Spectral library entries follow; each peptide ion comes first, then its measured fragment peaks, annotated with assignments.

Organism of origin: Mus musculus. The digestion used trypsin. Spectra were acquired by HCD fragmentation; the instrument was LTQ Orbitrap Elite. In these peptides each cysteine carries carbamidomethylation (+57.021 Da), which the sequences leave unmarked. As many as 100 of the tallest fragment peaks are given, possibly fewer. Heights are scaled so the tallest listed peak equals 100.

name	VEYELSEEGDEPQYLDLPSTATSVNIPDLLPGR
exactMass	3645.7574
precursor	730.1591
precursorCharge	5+
#mz,relative abundance,Ion
115.086,3,
136.075,17,imm Y
167.081,3,internal PS-18
171.076,2,internal ST-18
175.118,5,y1
185.092,5,internal PS
187.108,3,internal SV
189.086,2,internal ST
199.071,2,internal SE-18
200.139,4,
201.123,9,a2
213.087,13,internal PD
214.118,2,internal VN
217.082,2,internal SE
226.118,18,internal PQ
229.118,15,b2
242.113,2,
245.077,2,internal DE
247.108,2,
249.160,2,
250.118,3,
265.119,3,internal EY-28
268.129,5,internal PST-18
286.140,2,internal PST
293.113,8,internal EY
301.150,3,internal SVN
302.099,2,internal EGD
312.165,10,y3-17
326.171,12,internal DLP
329.193,37,y3
337.150,3,
339.167,2,
346.125,2,internal SEE
357.176,4,internal PSTA
384.224,32,y7^2
389.182,7,internal PQY
392.182,10,b3
402.199,2,internal TSVN
404.145,3,internal EYE-18
406.198,5,internal YEL
411.259,3,
413.129,2,
422.157,4,internal EYE
430.279,2,
439.254,3,internal LDLP
440.215,4,internal NIPD
442.277,12,y4
458.216,4,
459.211,2,internal ELSE
490.246,2,
493.230,2,a4
502.265,3,internal PQYL
505.267,2,internal YLDL
509.235,2,
515.278,2,
518.173,3,
521.224,10,b4
527.243,4,
534.772,3,
535.247,3,
555.361,31,y5
571.288,5,
589.284,2,
590.245,2,
599.283,3,
600.269,3,
606.314,3,a5
608.301,2,
617.292,19,internal PQYLD
626.313,4,
629.205,2,
634.307,8,b5
647.213,3,
670.387,19,y6
674.342,4,
702.378,3,
703.334,2,b6-18
713.350,2,
719.290,3,
721.343,3,b6
722.348,3,
740.356,3,
741.352,4,
758.365,7,
767.440,100,y7
773.412,4,
832.381,2,
850.383,4,b7
853.434,2,
871.449,4,
880.525,4,y8
886.487,3,
979.425,4,b8
994.566,10,y9
1093.635,3,y10
1151.469,3,b10
1180.662,3,y11
1262.515,3,b11-18
1280.518,6,b11
1505.633,2,b13
P(correct): 99%

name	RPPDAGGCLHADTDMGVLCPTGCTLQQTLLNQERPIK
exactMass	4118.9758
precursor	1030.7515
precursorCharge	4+
#mz,relative abundance,Ion
110.071,31,imm H
131.117,4,
133.042,17,imm C(cam)
147.112,6,y1
157.107,9,
171.113,7,internal PT-28
181.537,11,
187.143,6,
199.107,9,internal PT
209.103,4,internal HA
212.103,5,
238.118,10,internal PTG-18
254.161,7,b2
256.129,8,internal PTG
273.155,5,
274.121,7,internal CL
311.137,5,
319.107,6,internal TGC
324.130,5,internal HAD
357.249,10,y3
359.137,6,internal CPT
388.165,10,internal GGCL
408.187,6,
416.160,10,internal CPTG
462.724,5,b9^2
466.239,27,b4
499.198,8,
513.350,17,y4
517.252,19,
531.250,38,b10^2
566.767,18,b11^2
602.294,5,
615.775,6,
619.246,5,
624.283,31,b12^2
642.389,6,y5
651.321,6,b7
665.806,6,b13-18^2
674.808,14,b13^2
723.313,13,b14-18^2
732.319,79,b14^2
753.450,4,
754.416,5,
758.353,5,
770.451,15,y6
783.356,4,a8
784.346,9,
797.838,24,b15^2
811.354,19,b8
817.349,15,b16-18^2
826.350,100,b16^2
853.383,6,
861.884,21,
862.390,24,
866.877,5,b17-18^2
875.884,61,b17^2
884.492,39,y7
896.440,40,a9
918.424,7,
923.437,4,
924.433,51,b9
926.419,6,
932.425,33,b18^2
966.933,6,
967.438,12,
980.555,5,y8-17
982.574,7,
997.573,35,y8
998.944,10,
1012.440,17,b19^2
1033.485,5,
1041.059,5,
1049.058,10,y18^2
1061.489,19,b10
1093.645,4,
1110.659,25,y9
1129.095,6,
1130.074,8,
1132.526,7,b11
1133.562,5,
1186.122,6,
1194.681,7,y10-17
1211.698,34,y10
1247.550,9,b12
1248.575,5,
1262.037,6,b24-17^2
1322.744,14,y11-17
1323.724,7,
1339.766,30,y11
1450.808,16,y12-17
1463.639,7,b14
1467.822,36,y12
1563.883,5,y13-17
1580.902,12,y13
1652.676,5,
1681.927,5,
1682.957,7,
1863.842,4,b18
1898.976,5,
1900.018,5,
P(correct): 99%

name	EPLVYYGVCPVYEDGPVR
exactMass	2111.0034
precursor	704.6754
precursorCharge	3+
#mz,relative abundance,Ion
115.195,10,
116.016,10,
133.043,43,imm C(cam)
136.075,31,imm Y
155.081,16,internal GP
169.133,49,internal PV-28
171.076,14,
175.118,30,y1
181.519,11,
181.536,23,
197.127,17,internal PV
210.026,61,
211.142,13,
226.117,16,
325.150,14,
393.244,16,
421.244,30,b4-18
428.263,58,y4
449.846,17,
450.078,14,
451.236,15,
497.284,27,
543.286,29,y5
554.305,46,
653.374,17,
656.556,16,
672.330,23,y6
699.415,33,
737.045,15,
751.424,18,
822.404,18,b7
835.397,74,y7
920.497,20,
921.482,37,b8
934.465,35,y8
940.525,100,
952.785,15,
1031.517,98,y9
1033.548,20,
P(correct): 99%

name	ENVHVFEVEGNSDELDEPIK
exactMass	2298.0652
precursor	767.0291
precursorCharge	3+
#mz,relative abundance,Ion
110.071,16,imm H
115.435,6,
120.081,28,imm F
127.051,8,
129.102,17,y1-18
130.086,10,y1-17
134.137,6,
136.076,7,
137.641,5,
147.113,25,y1
157.060,6,
169.060,10,
172.072,13,internal GN
175.119,8,
181.523,7,
181.538,15,
183.149,21,internal PI-28
190.818,8,
203.065,8,internal SD
209.140,10,internal VH-28
211.143,15,internal PI
227.103,9,internal EP
229.119,14,internal EV
237.135,13,internal VH
245.077,14,internal DE
260.195,10,y2
283.104,12,
299.632,8,
357.250,86,y3
434.219,10,
462.211,16,b4-18
468.137,12,
468.283,32,y4-18
480.220,50,b4
486.292,28,y4
513.247,11,internal HVFE
551.292,18,a5
561.278,29,b5-18
579.289,48,b5
601.320,30,y5
602.332,13,
612.321,9,
657.328,9,
698.359,10,a6
708.348,25,b6-18
714.404,42,y6
726.358,24,b6
825.433,20,y7-18
837.392,29,b7-18
843.450,39,y7
855.400,100,b7
869.405,11,
926.467,9,
936.454,15,b8-18
943.511,8,
954.469,46,b8
958.477,45,y8
1045.503,39,y9
1083.513,24,b9
1140.531,11,b10
1141.572,10,
1159.554,12,y10
1199.538,16,y11-17
1216.567,32,y11
1310.591,12,
1345.615,13,y12
P(correct): 99%

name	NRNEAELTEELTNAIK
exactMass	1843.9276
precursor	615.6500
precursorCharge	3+
#mz,relative abundance,Ion
120.080,6,
129.066,3,
129.102,9,y1-18
130.086,10,y1-17
136.075,11,
147.112,19,y1
157.133,34,
175.118,9,
181.539,5,
185.128,28,
187.143,19,internal LT-28
197.128,10,internal LT-18
201.086,5,internal EA
203.102,9,internal TE-28
213.087,6,internal TE-18
215.138,11,internal LT
216.097,7,internal TN
228.132,6,
231.097,10,internal TE
241.082,5,internal EE-18
242.149,3,
244.092,12,internal NE
257.621,4,b4^2
259.092,3,internal EE
260.196,8,y2
287.134,12,internal TNA
293.139,4,b5^2
300.156,6,
308.158,4,
310.175,11,
315.130,5,internal NEA
317.181,4,
322.187,5,
326.172,5,
331.232,6,y3
339.166,4,
357.176,3,
360.141,6,internal TEE
385.196,4,b3
400.218,9,internal LTNA
414.200,3,b7^2
428.214,8,
443.221,3,
445.276,10,y4
450.250,3,
455.211,3,
455.720,4,b8-18^2
464.726,5,b8^2
465.741,8,
473.234,10,
486.238,5,a4
506.243,3,
511.254,4,
514.235,23,b4
530.263,3,
544.271,8,
546.323,26,y5
557.276,4,a5
575.279,5,
579.287,11,
585.273,31,b5
640.289,4,
641.302,3,b11-18^2
658.299,5,
659.407,21,y6
670.321,3,
686.320,19,a6
691.345,22,
692.370,12,
697.297,4,
714.315,100,b6
738.352,3,
770.439,6,y7-18
788.449,30,y7
797.356,3,
799.404,8,a7
802.411,5,
804.426,15,
820.428,22,
827.399,33,b7
884.428,4,
899.486,5,y8-18
900.468,5,y8-17
910.436,12,b8-18
914.505,5,
915.482,8,
917.492,22,y8
928.452,7,b8
931.461,8,
932.483,8,
948.486,23,
1018.538,20,y9
1029.499,4,a9
1047.525,33,
1057.488,9,b9
1077.569,4,
1118.550,14,
1131.625,3,y10
1186.536,6,b10
1663.438,3,
P(correct): 99%

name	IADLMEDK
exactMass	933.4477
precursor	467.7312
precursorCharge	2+
#mz,relative abundance,Ion
110.071,24,
115.086,10,
120.081,54,
127.039,4,
127.086,10,
129.066,8,
129.102,59,y1-18
130.086,29,y1-17
133.043,4,
135.664,5,
136.075,58,
143.081,10,
143.118,7,
145.049,5,
147.113,59,y1
153.066,6,
153.102,5,
155.082,16,
157.133,88,a2
158.092,13,
159.092,9,
159.204,5,
167.081,10,
169.133,11,
171.076,27,
173.128,7,
175.119,46,
181.533,23,
183.076,6,
183.112,8,
185.128,44,b2
186.087,13,
187.070,7,internal AD
187.143,12,
197.129,10,
199.179,6,
201.123,34,internal DL-28
215.138,7,
217.137,9,
219.148,6,
226.118,20,
229.118,44,internal DL
233.095,7,internal ME-28
244.130,11,y2-18
247.107,24,
255.144,8,
260.196,9,
261.091,21,internal ME
262.139,84,y2
265.118,21,
272.162,8,a3
285.156,23,
300.155,71,b3
315.136,7,
323.175,6,
357.250,11,
360.153,11,
369.199,8,
373.173,67,y3-18
376.118,28,internal MED
391.183,42,y3
429.194,8,
431.194,11,internal ADLM
473.284,10,
513.296,6,
515.273,7,
522.224,64,y4
544.348,23,
571.329,8,
574.323,16,
628.340,21,
635.307,52,y5
643.419,10,
675.349,8,
729.390,12,
750.336,63,y6
814.405,13,
821.375,100,y7
P(correct): 99%